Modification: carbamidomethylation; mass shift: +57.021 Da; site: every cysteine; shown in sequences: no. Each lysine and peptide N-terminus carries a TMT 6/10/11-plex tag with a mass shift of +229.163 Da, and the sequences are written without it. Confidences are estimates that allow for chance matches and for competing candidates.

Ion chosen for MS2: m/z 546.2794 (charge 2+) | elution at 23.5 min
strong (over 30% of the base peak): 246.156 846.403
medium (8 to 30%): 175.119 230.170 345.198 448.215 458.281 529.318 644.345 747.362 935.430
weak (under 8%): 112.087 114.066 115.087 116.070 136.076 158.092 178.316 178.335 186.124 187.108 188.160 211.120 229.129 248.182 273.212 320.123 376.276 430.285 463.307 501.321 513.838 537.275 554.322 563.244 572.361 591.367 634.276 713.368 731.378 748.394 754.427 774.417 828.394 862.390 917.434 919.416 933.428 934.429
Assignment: DLADSDAR
Reliability: 0.99
Next best: -
Modifications: only the fixed ones; Monoisotopic mass: 1090.5458 Da; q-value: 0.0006; From protein: Annexin A1 (ANXA1, P04083); Precursor neutral mass: 1090.544 Da; Order taken from the database: none
Explained peaks: 112.087 (Imm-R-NH3); 158.092 (y1-NH3); 175.119 (y1); 229.129 (y2-NH3); 230.170 (tag ion); 246.156 (y2); 345.198 (b1); 430.285 (a2); 448.215 (y4); 458.281 (b2); 501.321 (a3); 529.318 (b3); 537.275 (precursor-H2O^2+); 563.244 (y5); 634.276 (y6); 644.345 (b4); 713.368 (b5-H2O); 731.378 (b5); 747.362 (y7); 828.394 (b6-H2O); 846.403 (b6); 917.434 (b7)

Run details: The sample material stems from Homo sapiens. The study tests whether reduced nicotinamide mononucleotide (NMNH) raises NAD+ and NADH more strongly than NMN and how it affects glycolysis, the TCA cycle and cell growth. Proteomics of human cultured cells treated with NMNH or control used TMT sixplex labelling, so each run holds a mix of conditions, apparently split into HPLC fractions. Conditions of this sample: material: cultured cells. The protease used was trypsin. Tandem mass spectra were obtained on Orbitrap Fusion Lumos by means of HCD fragmentation.